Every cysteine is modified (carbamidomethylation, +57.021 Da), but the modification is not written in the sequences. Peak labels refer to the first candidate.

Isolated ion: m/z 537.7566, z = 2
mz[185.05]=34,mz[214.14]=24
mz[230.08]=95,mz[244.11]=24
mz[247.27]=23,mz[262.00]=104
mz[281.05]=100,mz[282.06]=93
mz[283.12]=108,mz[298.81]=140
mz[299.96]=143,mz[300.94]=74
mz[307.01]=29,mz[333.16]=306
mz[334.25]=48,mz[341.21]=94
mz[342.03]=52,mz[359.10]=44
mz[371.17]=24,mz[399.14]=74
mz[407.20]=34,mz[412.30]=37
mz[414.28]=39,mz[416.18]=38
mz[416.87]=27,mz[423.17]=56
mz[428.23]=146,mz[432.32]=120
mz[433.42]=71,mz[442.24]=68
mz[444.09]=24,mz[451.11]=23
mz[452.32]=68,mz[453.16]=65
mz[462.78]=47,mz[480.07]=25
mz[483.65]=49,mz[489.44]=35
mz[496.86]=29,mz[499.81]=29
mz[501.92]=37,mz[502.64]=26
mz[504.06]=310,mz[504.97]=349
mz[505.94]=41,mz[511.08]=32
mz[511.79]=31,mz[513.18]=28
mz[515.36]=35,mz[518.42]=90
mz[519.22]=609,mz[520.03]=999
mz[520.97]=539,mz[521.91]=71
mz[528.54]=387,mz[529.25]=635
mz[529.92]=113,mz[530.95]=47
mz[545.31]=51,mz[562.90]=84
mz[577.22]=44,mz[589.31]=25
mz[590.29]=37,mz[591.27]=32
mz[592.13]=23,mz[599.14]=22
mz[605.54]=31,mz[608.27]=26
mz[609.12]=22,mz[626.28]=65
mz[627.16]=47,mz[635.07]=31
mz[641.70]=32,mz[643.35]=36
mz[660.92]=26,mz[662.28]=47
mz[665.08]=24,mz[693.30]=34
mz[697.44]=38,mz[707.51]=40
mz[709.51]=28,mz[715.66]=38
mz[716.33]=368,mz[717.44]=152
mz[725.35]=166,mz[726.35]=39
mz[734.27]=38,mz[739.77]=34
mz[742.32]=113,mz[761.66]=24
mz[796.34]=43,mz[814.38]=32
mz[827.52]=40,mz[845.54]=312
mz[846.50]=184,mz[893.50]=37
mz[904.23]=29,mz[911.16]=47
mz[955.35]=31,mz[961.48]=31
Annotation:
ion	m/z
y2 +DK	262.00
y3 +A	333.16
y4 +V	432.32
y5 +L	545.31
y7 +GN	716.33
y8 +E	845.54
b2 +DN	230.08
b3 +E	359.10
b4 +G	416.18
b6 +NL	643.35
b7 +V	742.32
b3-H2O	341.21
b4-NH3	399.14
b5-NH3	513.18
b6-NH3	626.28
b7-NH3	725.35
b8-NH3	796.34
precursor-H2O^2+	528.54
y7 13C	717.44
b7-NH3 13C	726.35
y8 13C	846.50
Candidate peptides:
1. DNEGNLVADK	0.99
Calculated monoisotopic mass: 1073.4989 Da; Mass error: -0.3 ppm; Cleavages seen: 7 of 9; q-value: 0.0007

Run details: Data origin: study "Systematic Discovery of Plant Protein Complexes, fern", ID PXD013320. Taxon: Ceratopteris richardii. The sample: run type: fraction series; material: frond extract; extract: native extract, size exclusion chromatography. Enzymatic digestion was performed using trypsin. The instrument used was Orbitrap Fusion. Low-resolution MS/MS; allow 0.5 m/z on fragment masses.